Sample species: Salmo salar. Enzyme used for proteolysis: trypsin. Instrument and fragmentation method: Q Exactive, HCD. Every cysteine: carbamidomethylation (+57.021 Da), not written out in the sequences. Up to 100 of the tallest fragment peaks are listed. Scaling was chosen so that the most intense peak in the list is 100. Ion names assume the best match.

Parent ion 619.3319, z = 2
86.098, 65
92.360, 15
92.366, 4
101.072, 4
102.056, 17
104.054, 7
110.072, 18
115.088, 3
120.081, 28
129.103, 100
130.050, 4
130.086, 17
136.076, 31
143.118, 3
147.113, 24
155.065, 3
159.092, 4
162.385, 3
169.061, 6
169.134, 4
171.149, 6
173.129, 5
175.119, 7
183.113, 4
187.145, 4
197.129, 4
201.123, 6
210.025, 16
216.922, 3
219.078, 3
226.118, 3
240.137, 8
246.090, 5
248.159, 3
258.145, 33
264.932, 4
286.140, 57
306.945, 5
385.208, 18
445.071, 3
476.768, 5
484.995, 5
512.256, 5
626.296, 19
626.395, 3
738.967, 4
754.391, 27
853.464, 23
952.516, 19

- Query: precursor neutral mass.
  1236.649 Da. Working: subtract the proton mass 1.00728 from the m/z, then multiply by 2.

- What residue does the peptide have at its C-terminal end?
  Lysine [K].

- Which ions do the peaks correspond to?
  * 147.11 = y1
* 512.26 = y4
* 626.30 = y5
* 754.39 = y6
* 853.46 = y7
* 476.77 = y8++
* 130.05 = b1
* 286.14 = b3
* 385.21 = b4
* 129.10 = y1-H2O
* 130.09 = y1-NH3
* 169.06 = b2-H2O
* 102.06 = a1
* 258.15 = a3
* 219.08 = internal MS
* 246.09 = internal NM
* 104.05 = M immonium
* 120.08 = F immonium

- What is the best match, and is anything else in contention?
  (+42.01)-SGVVVKNMSFK (99%)